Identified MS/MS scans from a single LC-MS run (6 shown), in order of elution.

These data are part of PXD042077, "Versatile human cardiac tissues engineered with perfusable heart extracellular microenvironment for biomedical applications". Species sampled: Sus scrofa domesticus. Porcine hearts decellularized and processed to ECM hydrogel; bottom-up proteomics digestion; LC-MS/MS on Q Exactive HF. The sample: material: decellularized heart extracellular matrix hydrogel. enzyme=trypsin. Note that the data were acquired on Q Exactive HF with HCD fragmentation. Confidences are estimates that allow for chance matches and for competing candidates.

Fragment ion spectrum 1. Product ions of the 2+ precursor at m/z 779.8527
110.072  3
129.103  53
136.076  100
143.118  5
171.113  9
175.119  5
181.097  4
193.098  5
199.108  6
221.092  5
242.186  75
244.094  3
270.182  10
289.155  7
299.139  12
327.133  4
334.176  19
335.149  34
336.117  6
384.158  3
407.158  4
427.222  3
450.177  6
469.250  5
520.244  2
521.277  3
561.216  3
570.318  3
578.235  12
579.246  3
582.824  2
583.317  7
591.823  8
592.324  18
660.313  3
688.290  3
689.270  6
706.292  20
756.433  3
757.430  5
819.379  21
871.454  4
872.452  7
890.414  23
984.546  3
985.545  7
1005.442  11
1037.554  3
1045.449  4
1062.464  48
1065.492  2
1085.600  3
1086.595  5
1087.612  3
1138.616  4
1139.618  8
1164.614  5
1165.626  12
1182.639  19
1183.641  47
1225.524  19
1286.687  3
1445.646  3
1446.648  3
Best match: LGYYGDALQQDC(cam)R [99%]
Molecular formula: C66H99N19O23S
Explained intensity: 51%
Interpreted peaks:
110.072  3 [?]
129.103  53 [?]
136.076  100 [imm. Y]
143.118  5 [a2]
171.113  9 [b2]
175.119  5 [y1]
181.097  4 [?]
193.098  5 [int GY-CO]
199.108  6 [?]
221.092  5 [int GY]
242.186  75 [?]
244.094  3 [int QD]
270.182  10 [?]
289.155  7 [?]
299.139  12 [int YY-CO]
327.133  4 [int YY]
334.176  19 [b3]
335.149  34 [y2]
336.117  6 [int YGD]
384.158  3 [int GYY]
407.158  4 [int YGDA]
427.222  3 [?]
450.177  6 [y3]
469.250  5 [?]
520.244  2 [?]
521.277  3 [?]
561.216  3 [?]
570.318  3 [?]
578.235  12 [y4]
579.246  3 [?]
582.824  2 [?]
583.317  7 [?]
591.823  8 [?]
592.324  18 [?]
660.313  3 [?]
688.290  3 [y5-H2O]
689.270  6 [y5-NH3]
706.292  20 [y5]
756.433  3 [?]
757.430  5 [?]
819.379  21 [y6]
871.454  4 [?]
872.452  7 [?]
890.414  23 [y7]
984.546  3 [?]
985.545  7 [?]
1005.442  11 [y8]
1037.554  3 [?]
1045.449  4 [?]
1062.464  48 [y9]
1065.492  2 [?]
1085.600  3 [?]
1086.595  5 [?]
1087.612  3 [?]
1138.616  4 [?]
1139.618  8 [?]
1164.614  5 [?]
1165.626  12 [?]
1182.639  19 [?]
1183.641  47 [?]
1225.524  19 [y10]
1286.687  3 [?]
1445.646  3 [?]
1446.648  3 [?]

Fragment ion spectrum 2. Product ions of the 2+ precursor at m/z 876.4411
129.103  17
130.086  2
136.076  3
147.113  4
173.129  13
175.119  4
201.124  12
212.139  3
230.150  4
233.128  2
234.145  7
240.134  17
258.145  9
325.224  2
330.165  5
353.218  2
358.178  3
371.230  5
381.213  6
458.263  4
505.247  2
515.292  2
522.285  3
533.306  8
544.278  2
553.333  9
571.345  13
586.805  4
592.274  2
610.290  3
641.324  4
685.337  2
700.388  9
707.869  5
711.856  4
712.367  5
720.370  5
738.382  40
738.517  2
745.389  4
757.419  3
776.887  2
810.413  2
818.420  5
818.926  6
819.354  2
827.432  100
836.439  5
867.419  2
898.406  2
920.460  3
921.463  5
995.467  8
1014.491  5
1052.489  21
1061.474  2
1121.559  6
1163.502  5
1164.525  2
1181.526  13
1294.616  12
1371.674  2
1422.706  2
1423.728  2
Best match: SLEKLEGPC(cam)PPYFSK [99%]
Molecular formula: C80H122N18O24S
Explained intensity: 58%
Interpreted peaks:
129.103  17 [y1-H2O]
130.086  2 [y1-NH3]
136.076  3 [imm. Y]
147.113  4 [y1]
173.129  13 [a2]
175.119  4 [?]
201.124  12 [b2]
212.139  3 [?]
230.150  4 [int EK-CO]
233.128  2 [?]
234.145  7 [y2]
240.134  17 [int EK-H2O]
258.145  9 [int EK]
325.224  2 [?]
330.165  5 [b3]
353.218  2 [int LEK-H2O]
358.178  3 [int PPY]
371.230  5 [int LEK]
381.213  6 [y3]
458.263  4 [b4]
505.247  2 [int PPYF]
515.292  2 [?]
522.285  3 [?]
533.306  8 [?]
544.278  2 [y4]
553.333  9 [b5-H2O]
571.345  13 [b5]
586.805  4 [?]
592.274  2 [int PPYFS]
610.290  3 [?]
641.324  4 [y5]
685.337  2 [?]
700.388  9 [b6]
707.869  5 [?]
711.856  4 [y12^2+]
712.367  5 [?]
720.370  5 [y6-H2O]
738.382  40 [y6]
738.517  2 [?]
745.389  4 [?]
757.419  3 [b7]
776.887  2 [?]
810.413  2 [?]
818.420  5 [?]
818.926  6 [?]
819.354  2 [?]
827.432  100 [?]
836.439  5 [?]
867.419  2 [?]
898.406  2 [y7]
920.460  3 [?]
921.463  5 [?]
995.467  8 [y8]
1014.491  5 [b9]
1052.489  21 [y9]
1061.474  2 [?]
1121.559  6 [?]
1163.502  5 [?]
1164.525  2 [?]
1181.526  13 [y10]
1294.616  12 [y11]
1371.674  2 [b12]
1422.706  2 [y12]
1423.728  2 [?]

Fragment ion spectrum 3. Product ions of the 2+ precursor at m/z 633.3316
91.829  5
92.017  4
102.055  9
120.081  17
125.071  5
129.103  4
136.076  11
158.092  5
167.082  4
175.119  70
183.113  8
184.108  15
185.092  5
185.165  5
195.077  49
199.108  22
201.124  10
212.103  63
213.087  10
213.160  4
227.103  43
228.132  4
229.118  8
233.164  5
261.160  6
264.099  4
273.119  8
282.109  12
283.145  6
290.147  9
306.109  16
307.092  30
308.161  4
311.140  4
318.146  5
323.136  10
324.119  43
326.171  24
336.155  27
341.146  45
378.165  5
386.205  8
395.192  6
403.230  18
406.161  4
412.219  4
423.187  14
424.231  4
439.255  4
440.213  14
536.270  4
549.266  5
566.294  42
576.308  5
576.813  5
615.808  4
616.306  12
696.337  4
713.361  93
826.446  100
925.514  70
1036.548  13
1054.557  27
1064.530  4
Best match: NPEVLFYLDR [99%]
Molecular formula: C59H88N14O17
Explained intensity: 84%
Interpreted peaks:
91.829  5 [?]
92.017  4 [?]
102.055  9 [imm. E]
120.081  17 [imm. F]
125.071  5 [?]
129.103  4 [?]
136.076  11 [imm. Y]
158.092  5 [y1-NH3]
167.082  4 [?]
175.119  70 [y1]
183.113  8 [?]
184.108  15 [a2]
185.092  5 [?]
185.165  5 [int VL-CO]
195.077  49 [b2-NH3]
199.108  22 [int PE-CO]
201.124  10 [int EV-CO]
212.103  63 [b2]
213.087  10 [?]
213.160  4 [int VL]
227.103  43 [int PE]
228.132  4 [?]
229.118  8 [int EV]
233.164  5 [int LF-CO]
261.160  6 [int LF]
264.099  4 [?]
273.119  8 [y2-NH3]
282.109  12 [?]
283.145  6 [int FY-CO]
290.147  9 [y2]
306.109  16 [?]
307.092  30 [?]
308.161  4 [int PEV-H2O]
311.140  4 [int FY]
318.146  5 [?]
323.136  10 [b3-H2O]
324.119  43 [b3-NH3]
326.171  24 [int PEV]
336.155  27 [?]
341.146  45 [b3]
378.165  5 [?]
386.205  8 [y3-NH3]
395.192  6 [?]
403.230  18 [y3]
406.161  4 [?]
412.219  4 [a4]
423.187  14 [b4-NH3]
424.231  4 [?]
439.255  4 [int PEVL]
440.213  14 [b4]
536.270  4 [b5-NH3]
549.266  5 [y4-NH3]
566.294  42 [y4]
576.308  5 [y9^2+]
576.813  5 [y9^2+ 13C]
615.808  4 [?]
616.306  12 [?]
696.337  4 [y5-NH3]
713.361  93 [y5]
826.446  100 [y6]
925.514  70 [y7]
1036.548  13 [y8-H2O]
1054.557  27 [y8]
1064.530  4 [?]

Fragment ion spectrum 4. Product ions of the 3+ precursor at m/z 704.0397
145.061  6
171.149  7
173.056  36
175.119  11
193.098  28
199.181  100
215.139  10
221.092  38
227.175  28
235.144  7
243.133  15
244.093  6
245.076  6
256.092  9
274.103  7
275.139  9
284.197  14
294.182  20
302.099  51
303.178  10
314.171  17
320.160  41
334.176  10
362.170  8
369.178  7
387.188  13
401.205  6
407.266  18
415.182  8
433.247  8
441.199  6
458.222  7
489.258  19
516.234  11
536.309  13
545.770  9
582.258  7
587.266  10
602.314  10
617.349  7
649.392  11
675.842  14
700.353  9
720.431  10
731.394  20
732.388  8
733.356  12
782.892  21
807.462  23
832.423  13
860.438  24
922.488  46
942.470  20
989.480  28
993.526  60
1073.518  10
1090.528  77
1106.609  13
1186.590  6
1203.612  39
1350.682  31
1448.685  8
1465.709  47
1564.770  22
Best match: IIGYVVDFLTEENKWQR [99%]
Molecular formula: C98H148N24O28
Explained intensity: 62%
Interpreted peaks:
145.061  6 [?]
171.149  7 [?]
173.056  36 [?]
175.119  11 [y1]
193.098  28 [int GY-CO]
199.181  100 [a2]
215.139  10 [int LT]
221.092  38 [int GY]
227.175  28 [b2]
235.144  7 [?]
243.133  15 [?]
244.093  6 [int EN]
245.076  6 [?]
256.092  9 [?]
274.103  7 [?]
275.139  9 [?]
284.197  14 [b3]
294.182  20 [?]
302.099  51 [?]
303.178  10 [y2]
314.171  17 [int VVD]
320.160  41 [int GYV]
334.176  10 [int IGY]
362.170  8 [int VDF]
369.178  7 [?]
387.188  13 [?]
401.205  6 [?]
407.266  18 [?]
415.182  8 [?]
433.247  8 [int IGYV]
441.199  6 [?]
458.222  7 [?]
489.258  19 [y3]
516.234  11 [?]
536.309  13 [?]
545.770  9 [y8^2+]
582.258  7 [?]
587.266  10 [?]
602.314  10 [y9^2+]
617.349  7 [y4]
649.392  11 [?]
675.842  14 [y10^2+]
700.353  9 [?]
720.431  10 [?]
731.394  20 [y5]
732.388  8 [?]
733.356  12 [y11^2+]
782.892  21 [y12^2+]
807.462  23 [?]
832.423  13 [y13^2+]
860.438  24 [y6]
922.488  46 [?]
942.470  20 [y15^2+]
989.480  28 [y7]
993.526  60 [?]
1073.518  10 [?]
1090.528  77 [y8]
1106.609  13 [?]
1186.590  6 [y9-NH3]
1203.612  39 [y9]
1350.682  31 [y10]
1448.685  8 [y11-NH3]
1465.709  47 [y11]
1564.770  22 [y12]

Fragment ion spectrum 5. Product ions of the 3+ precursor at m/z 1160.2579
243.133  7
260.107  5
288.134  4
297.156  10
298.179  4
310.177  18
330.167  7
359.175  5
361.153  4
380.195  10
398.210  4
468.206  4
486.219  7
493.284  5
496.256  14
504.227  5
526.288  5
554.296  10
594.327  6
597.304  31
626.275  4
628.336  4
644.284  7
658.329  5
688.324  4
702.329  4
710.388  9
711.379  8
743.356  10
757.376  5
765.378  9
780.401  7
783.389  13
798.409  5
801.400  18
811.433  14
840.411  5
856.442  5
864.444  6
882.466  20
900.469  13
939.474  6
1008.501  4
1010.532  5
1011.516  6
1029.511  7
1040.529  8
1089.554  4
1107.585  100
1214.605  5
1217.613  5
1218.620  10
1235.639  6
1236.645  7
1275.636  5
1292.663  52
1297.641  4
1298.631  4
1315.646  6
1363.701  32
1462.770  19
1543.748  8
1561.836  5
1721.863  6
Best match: IESSSPTVVEGQTLDLTC(cam)VVAGQPQATITWYK [99%]
Molecular formula: C153H244N38O52S
Explained intensity: 76%
Interpreted peaks:
243.133  7 [b2]
260.107  5 [int C(cam)V]
288.134  4 [int TW]
297.156  10 [int PQA]
298.179  4 [int PTV]
310.177  18 [y2]
330.167  7 [b3]
359.175  5 [int C(cam)VV]
361.153  4 [int TC(cam)V]
380.195  10 [?]
398.210  4 [?]
468.206  4 [?]
486.219  7 [b5-H2O]
493.284  5 [?]
496.256  14 [y3]
504.227  5 [b5]
526.288  5 [int PTVVE]
554.296  10 [y9^2+]
594.327  6 [?]
597.304  31 [y4]
626.275  4 [?]
628.336  4 [?]
644.284  7 [?]
658.329  5 [?]
688.324  4 [?]
702.329  4 [b7]
710.388  9 [y5]
711.379  8 [?]
743.356  10 [?]
757.376  5 [?]
765.378  9 [?]
780.401  7 [?]
783.389  13 [b8-H2O]
798.409  5 [?]
801.400  18 [b8]
811.433  14 [y6]
840.411  5 [?]
856.442  5 [?]
864.444  6 [?]
882.466  20 [y7]
900.469  13 [b9]
939.474  6 [?]
1008.501  4 [?]
1010.532  5 [y8]
1011.516  6 [?]
1029.511  7 [b10]
1040.529  8 [?]
1089.554  4 [?]
1107.585  100 [y9]
1214.605  5 [?]
1217.613  5 [?]
1218.620  10 [y10-NH3]
1235.639  6 [y10]
1236.645  7 [y10 13C]
1275.636  5 [y11-NH3]
1292.663  52 [y11]
1297.641  4 [?]
1298.631  4 [?]
1315.646  6 [b13]
1363.701  32 [y12]
1462.770  19 [y13]
1543.748  8 [b15]
1561.836  5 [y14]
1721.863  6 [y15]

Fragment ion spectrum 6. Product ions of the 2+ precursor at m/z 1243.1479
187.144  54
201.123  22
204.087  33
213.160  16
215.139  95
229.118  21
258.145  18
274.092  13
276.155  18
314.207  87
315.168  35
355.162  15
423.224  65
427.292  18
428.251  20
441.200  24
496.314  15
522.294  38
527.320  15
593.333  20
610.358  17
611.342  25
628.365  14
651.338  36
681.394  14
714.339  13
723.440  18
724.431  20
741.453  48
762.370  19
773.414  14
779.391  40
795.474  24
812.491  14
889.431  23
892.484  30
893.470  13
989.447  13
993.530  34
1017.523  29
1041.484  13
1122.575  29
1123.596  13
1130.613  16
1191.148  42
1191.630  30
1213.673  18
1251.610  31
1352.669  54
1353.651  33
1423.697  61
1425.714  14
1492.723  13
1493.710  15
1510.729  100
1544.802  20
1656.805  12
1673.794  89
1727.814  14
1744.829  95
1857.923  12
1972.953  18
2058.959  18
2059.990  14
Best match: TLVLSNLAYSATEETLQEVFEK [90%]
Molecular formula: C111H177N25O39
Explained intensity: 73%
Interpreted peaks:
187.144  54 [a2]
201.123  22 [int LS]
204.087  33 [?]
213.160  16 [int LV]
215.139  95 [b2]
229.118  21 [int EV]
258.145  18 [y2-H2O]
274.092  13 [?]
276.155  18 [y2]
314.207  87 [b3]
315.168  35 [int LSN]
355.162  15 [?]
423.224  65 [y3]
427.292  18 [b4]
428.251  20 [int LSNL]
441.200  24 [?]
496.314  15 [b5-H2O]
522.294  38 [y4]
527.320  15 [?]
593.333  20 [?]
610.358  17 [b6-H2O]
611.342  25 [b6-NH3]
628.365  14 [b6]
651.338  36 [y5]
681.394  14 [?]
714.339  13 [?]
723.440  18 [b7-H2O]
724.431  20 [b7-NH3]
741.453  48 [b7]
762.370  19 [y6-NH3]
773.414  14 [?]
779.391  40 [y6]
795.474  24 [b8-NH3]
812.491  14 [b8]
889.431  23 [?]
892.484  30 [y7]
893.470  13 [?]
989.447  13 [?]
993.530  34 [y8]
1017.523  29 [?]
1041.484  13 [?]
1122.575  29 [y9]
1123.596  13 [?]
1130.613  16 [?]
1191.148  42 [?]
1191.630  30 [?]
1213.673  18 [?]
1251.610  31 [y10]
1352.669  54 [y11]
1353.651  33 [?]
1423.697  61 [y12]
1425.714  14 [?]
1492.723  13 [y13-H2O]
1493.710  15 [y13-NH3]
1510.729  100 [y13]
1544.802  20 [?]
1656.805  12 [?]
1673.794  89 [y14]
1727.814  14 [y15-NH3]
1744.829  95 [y15]
1857.923  12 [y16]
1972.953  18 [?]
2058.959  18 [?]
2059.990  14 [?]